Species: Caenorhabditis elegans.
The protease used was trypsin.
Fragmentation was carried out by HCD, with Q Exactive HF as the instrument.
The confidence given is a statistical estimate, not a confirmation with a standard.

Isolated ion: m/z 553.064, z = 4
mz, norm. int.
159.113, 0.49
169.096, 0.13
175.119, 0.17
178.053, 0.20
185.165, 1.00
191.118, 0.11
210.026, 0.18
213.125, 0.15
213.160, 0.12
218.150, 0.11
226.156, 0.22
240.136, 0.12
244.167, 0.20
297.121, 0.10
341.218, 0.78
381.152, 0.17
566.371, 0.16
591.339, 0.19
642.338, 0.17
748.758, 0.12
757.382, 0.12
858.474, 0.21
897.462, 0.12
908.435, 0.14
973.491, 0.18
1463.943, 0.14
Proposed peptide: LVDQHLGKHPNFEKPKPPK [0.90]
Formula: C102H161N29O26
Matched intensity: 49%
Bond coverage: 5 of 18
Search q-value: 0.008
Peak labels:
a2+	185.165
b2+	213.160
y2-H2O+	226.156
y2+	244.167
y3+	341.218
internal DQH	381.152
y5+	566.371
y10++	591.339